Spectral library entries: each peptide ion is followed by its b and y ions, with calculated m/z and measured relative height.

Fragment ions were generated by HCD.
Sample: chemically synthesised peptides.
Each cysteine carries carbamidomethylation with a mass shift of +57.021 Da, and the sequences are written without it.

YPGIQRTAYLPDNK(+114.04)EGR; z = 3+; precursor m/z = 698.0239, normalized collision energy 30
175.119 3 y(1)+
232.140 6 y(2)+
261.123 6 b(2)+
318.145 3 b(3)+
359.186 2 y(5)++
361.183 5 y(3)+
431.229 1 b(4)+
444.240 30 b(8)++
465.225 63 y(7)++
521.767 8 y(8)++
525.772 15 b(9)++
582.314 7 b(10)++
603.321 4 y(4)+
688.354 2 b(12)++
689.341 2 y(11)++
715.389 1 b(6)+
717.364 19 y(5)+
767.392 2 y(12)++
831.421 13 y(13)++
832.391 16 y(6)+
887.473 21 b(8)+
887.963 7 y(14)++
916.474 62 y(15)++
929.444 100 y(7)+
965.000 32 y(16)++
1042.528 5 y(8)+
1050.537 20 b(9)+
1163.621 15 b(10)+
1205.591 2 y(9)+

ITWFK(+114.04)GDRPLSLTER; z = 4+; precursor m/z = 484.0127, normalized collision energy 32
175.119 14 y(1)+
203.108 1 y(3)++
215.139 15 b(2)+
259.650 1 y(4)++
304.162 6 y(2)+
401.218 2 b(3)+
405.209 28 y(3)+
408.235 2 y(7)++
443.575 11 b(10)+++
462.588 5 y(11)+++
486.285 15 y(8)++
511.611 11 y(12)+++
518.293 8 y(4)+
543.799 9 y(9)++
548.287 1 b(4)+
572.309 100 y(10)++
573.637 8 y(13)+++
605.325 10 y(5)+
607.320 6 y(14)+++
608.317 2 b(9)++
664.859 11 b(10)++
693.378 39 y(11)++
718.409 2 y(6)+
766.913 68 y(12)++
815.462 7 y(7)+
859.952 3 y(13)++

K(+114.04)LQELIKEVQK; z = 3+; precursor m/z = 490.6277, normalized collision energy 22
147.113 44 y(1)+
316.192 19 y(5)++
356.229 24 b(2)+
372.734 10 y(6)++
374.240 10 y(3)+
429.276 31 y(7)++
493.798 21 y(8)++
503.282 27 y(4)+
548.822 37 b(8)++
557.827 100 y(9)++
598.356 26 b(9)++
613.330 42 b(4)+
614.369 43 y(10)++
631.377 36 y(5)+
662.385 59 b(10)++
726.414 28 b(5)+
744.461 19 y(6)+
839.499 28 b(6)+

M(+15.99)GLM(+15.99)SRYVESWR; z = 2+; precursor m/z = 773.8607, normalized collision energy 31
175.119 75 y(1)+
205.064 14 b(2)+
318.148 20 b(3)+
361.198 10 y(2)+
448.230 100 y(3)+
498.257 9 y(7)++
541.773 25 y(8)++
577.273 21 y(4)+
671.832 7 y(10)++
676.341 16 y(5)+
839.405 32 y(6)+
970.448 8 b(8)+
1099.491 23 b(9)+
1186.523 9 b(10)+
1372.602 10 b(11)+

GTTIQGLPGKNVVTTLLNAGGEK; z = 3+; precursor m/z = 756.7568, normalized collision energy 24
147.113 4 y(1)+
260.124 4 b(3)+
373.208 9 b(4)+
390.198 4 y(4)+
451.751 4 y(9)++
461.235 9 y(5)+
501.267 9 b(5)+
502.275 11 y(10)++
534.296 9 b(11)++
551.809 2 y(11)++
558.288 2 b(6)+
575.278 24 y(6)+
583.830 41 b(12)++
633.364 22 b(13)++
671.372 24 b(7)+
683.888 15 b(14)++
688.362 76 y(7)+
734.412 7 b(15)++
790.954 15 b(16)++
799.449 89 y(16)++
801.446 37 y(8)+
847.496 4 b(17)++
855.991 2 y(17)++
884.502 57 y(18)++
902.494 35 y(9)+
940.036 28 b(19)++
948.531 46 y(19)++
1003.542 100 y(10)+
1005.073 9 y(20)++
1067.584 9 b(11)+
1102.610 41 y(11)+
1166.653 15 b(12)+
1265.721 11 b(13)+

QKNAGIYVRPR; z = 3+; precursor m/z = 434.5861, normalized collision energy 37
175.119 24 y(1)+
264.174 4 y(4)++
272.172 31 y(2)+
345.706 16 y(5)++
402.248 7 y(6)++
428.273 4 y(3)+
430.759 47 y(7)++
466.277 83 y(8)++
515.793 4 b(9)++
523.299 100 y(9)++
527.341 10 y(4)+
587.346 9 y(10)++
690.405 21 y(5)+
803.489 3 y(6)+
860.510 12 y(7)+
931.547 3 y(8)+

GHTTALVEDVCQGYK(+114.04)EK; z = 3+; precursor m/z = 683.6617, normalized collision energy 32
147.113 19 y(1)+
195.088 40 b(2)+
276.155 25 y(2)+
296.135 15 b(3)+
340.690 8 b(7)++
397.183 3 b(4)+
462.725 6 b(9)++
468.220 34 b(5)+
513.737 7 y(7)++
518.293 82 y(3)+
581.304 100 b(6)+
680.373 71 b(7)+
681.357 52 y(4)+
738.378 80 y(5)+
809.415 22 b(8)+
866.437 14 y(6)+
924.442 73 b(9)+
1023.511 22 b(10)+
1026.467 40 y(7)+
1125.536 7 y(8)+
1183.541 4 b(11)+
1240.563 8 y(9)+
1369.605 8 y(10)+